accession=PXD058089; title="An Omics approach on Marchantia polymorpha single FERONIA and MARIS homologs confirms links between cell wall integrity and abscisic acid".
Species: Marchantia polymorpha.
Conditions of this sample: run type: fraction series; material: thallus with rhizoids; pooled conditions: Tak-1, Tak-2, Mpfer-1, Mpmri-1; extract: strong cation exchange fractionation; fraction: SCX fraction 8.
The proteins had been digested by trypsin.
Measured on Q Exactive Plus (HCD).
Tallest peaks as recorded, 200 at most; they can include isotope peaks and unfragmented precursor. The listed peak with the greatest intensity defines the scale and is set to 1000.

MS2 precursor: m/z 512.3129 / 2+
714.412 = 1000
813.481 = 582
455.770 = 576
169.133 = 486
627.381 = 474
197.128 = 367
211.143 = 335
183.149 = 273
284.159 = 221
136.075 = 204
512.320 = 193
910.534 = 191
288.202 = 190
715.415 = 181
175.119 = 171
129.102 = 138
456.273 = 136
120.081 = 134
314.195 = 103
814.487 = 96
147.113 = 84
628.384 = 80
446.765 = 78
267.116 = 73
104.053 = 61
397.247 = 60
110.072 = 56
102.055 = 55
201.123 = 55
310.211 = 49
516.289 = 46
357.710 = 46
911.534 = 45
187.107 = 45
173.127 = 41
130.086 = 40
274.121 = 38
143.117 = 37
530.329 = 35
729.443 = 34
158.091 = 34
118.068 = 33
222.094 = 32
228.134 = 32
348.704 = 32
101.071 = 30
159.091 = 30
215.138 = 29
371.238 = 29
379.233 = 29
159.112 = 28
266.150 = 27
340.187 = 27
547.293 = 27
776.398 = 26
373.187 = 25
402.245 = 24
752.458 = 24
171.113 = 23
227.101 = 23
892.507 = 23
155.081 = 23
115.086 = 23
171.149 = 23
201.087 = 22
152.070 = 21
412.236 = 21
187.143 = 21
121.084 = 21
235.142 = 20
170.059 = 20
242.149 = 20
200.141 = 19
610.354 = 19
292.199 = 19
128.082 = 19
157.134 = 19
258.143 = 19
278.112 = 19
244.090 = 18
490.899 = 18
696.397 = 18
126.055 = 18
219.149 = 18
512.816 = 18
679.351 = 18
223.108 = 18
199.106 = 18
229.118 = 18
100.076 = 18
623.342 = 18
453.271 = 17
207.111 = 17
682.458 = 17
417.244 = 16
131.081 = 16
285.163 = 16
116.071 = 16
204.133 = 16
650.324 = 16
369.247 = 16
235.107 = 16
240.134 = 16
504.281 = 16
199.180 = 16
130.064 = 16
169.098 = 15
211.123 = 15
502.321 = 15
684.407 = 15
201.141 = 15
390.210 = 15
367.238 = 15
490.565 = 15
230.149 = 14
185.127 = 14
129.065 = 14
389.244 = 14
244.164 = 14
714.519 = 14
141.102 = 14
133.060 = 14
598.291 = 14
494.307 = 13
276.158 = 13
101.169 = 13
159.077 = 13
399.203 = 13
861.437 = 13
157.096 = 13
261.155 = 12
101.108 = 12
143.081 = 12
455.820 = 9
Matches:
1. LPVSPLEIR (confidence 0.99)
Mods: none | Elemental formula: C47H82N12O13 | Monoisotopic mass: 1022.6124 Da | Intensity explained: 72% | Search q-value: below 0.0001 | Order not shown by the fragments: none
Annotation: 102.055 is immonium E; 158.091 is y_1-17; 159.112 is int. VS-28; 169.098 is int. VS-18; 169.133 is int. PV-28; 175.119 is y_1; 183.149 is a_2; 187.107 is int. VS; 197.128 is int. PV; 211.143 is b_2; 266.150 is int. PVS-18; 284.159 is int. PVS; 285.163 is int. PVS M+1; 288.202 is y_2; 292.199 is b_3-18; 310.211 is b_3; 314.195 is y_5^2; 340.187 is int. PLE; 348.704 is y_6-18^2; 357.710 is y_6^2; 369.247 is a_4; 379.233 is b_4-18; 397.247 is b_4; 417.244 is y_3; 446.765 is y_8-18^2; 453.271 is int. PLEI; 455.770 is y_8^2; 456.273 is y_8^2 M+1; 512.320 is y_4-18; 530.329 is y_4; 610.354 is y_5-17; 623.342 is int. PVSPLE; 627.381 is y_5; 628.384 is y_5 M+1; 696.397 is y_6-18; 714.412 is y_6; 715.415 is y_6 M+1; 813.481 is y_7; 814.487 is y_7 M+1; 910.534 is y_8; 911.534 is y_8 M+1